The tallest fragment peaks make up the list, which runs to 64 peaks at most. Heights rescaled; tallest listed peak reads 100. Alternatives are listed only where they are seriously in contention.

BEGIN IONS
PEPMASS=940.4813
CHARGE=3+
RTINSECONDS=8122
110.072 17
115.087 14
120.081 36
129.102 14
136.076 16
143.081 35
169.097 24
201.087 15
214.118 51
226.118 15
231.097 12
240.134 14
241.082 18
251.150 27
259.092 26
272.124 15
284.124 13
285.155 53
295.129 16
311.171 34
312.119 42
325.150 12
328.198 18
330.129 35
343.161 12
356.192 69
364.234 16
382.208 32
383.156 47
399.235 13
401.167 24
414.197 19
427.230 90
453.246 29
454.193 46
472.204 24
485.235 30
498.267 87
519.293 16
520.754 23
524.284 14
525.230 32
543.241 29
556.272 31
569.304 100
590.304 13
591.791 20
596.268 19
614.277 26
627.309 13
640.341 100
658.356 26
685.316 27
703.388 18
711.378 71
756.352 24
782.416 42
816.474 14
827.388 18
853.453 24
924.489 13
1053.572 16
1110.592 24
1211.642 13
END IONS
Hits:
* EEAAAAAAAAAAAAAAAAAAATGPQGLHLLFE (90%)
Modified residues: none
Chemical formula: C123H195N35O41
Monoisotopic mass: 2818.4250 Da
Share of listed intensity explained: 45%
Observed mass: 2818.422 Da
Order not shown by the fragments: P24-L27, H28-L30, F31-E32
Fragment ions:
Imm-H	110.072
Imm-F	120.081
int AAA	214.118
a2	231.097
b2-18	241.082
b2	259.092
int EAA	272.124
int AAAA	285.155
y2	295.129
b3-18	312.119
b3	330.129
int EAAA	343.161
int LHL	364.234
b4-18	383.156
b4	401.167
b5-18	454.193
b5	472.204
b6-18	525.230
b6	543.241
b7-18	596.268
b7	614.277
y5-18	640.341
y5	658.356
b8	685.316
b9	756.352
b10	827.388
y9	1053.572
y10	1110.592
y11	1211.642

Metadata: The sample is from Homo sapiens. For these spectra the fragmentation method was HCD.